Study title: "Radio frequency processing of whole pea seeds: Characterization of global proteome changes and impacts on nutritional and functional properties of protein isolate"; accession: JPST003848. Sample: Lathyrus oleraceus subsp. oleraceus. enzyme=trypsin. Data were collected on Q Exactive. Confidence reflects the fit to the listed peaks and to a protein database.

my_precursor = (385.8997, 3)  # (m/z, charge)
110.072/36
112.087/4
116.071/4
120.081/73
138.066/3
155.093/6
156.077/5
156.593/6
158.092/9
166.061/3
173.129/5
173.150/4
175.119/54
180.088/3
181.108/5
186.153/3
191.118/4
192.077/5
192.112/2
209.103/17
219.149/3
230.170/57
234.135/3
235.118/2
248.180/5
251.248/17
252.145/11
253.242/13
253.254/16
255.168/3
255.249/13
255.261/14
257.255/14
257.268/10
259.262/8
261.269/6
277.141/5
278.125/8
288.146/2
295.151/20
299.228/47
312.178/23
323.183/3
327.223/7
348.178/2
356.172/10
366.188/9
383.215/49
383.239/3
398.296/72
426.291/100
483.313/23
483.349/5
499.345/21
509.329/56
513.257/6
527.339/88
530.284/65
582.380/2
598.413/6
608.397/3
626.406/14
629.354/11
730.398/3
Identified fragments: b2+ 426.291, b3+ 527.339, immonium F 120.081, a2+ 398.296, y4+ 530.284, intact tag 230.170, b3-H2O+ 509.329, y1+ 175.119, y3+ 383.215, a1+ 299.228, immonium H 110.072, y2+ 312.178, a3+ 499.345, y2-NH3+ 295.151, AH internal 209.103, b4+ 626.406, y5+ 629.354, FAH internal 356.172, y1-NH3+ 158.092, y3-NH3+ 366.188, b1+ 327.223, y2++ 156.593, a4+ 598.413, y4-NH3+ 513.257, AH-CO internal 181.108, immonium R-NH3 112.087, y6+ 730.398, b4-H2O+ 608.397, y3++ 192.112
Match: [TMT6plex]-PVTVFAHR
Est. probability: 99%
Could also be: none found
Modified residues: a TMT 6/10/11-plex tag on the N-terminus; Bonds covered: 7 of 7; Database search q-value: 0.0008; Stretches of unproven order: none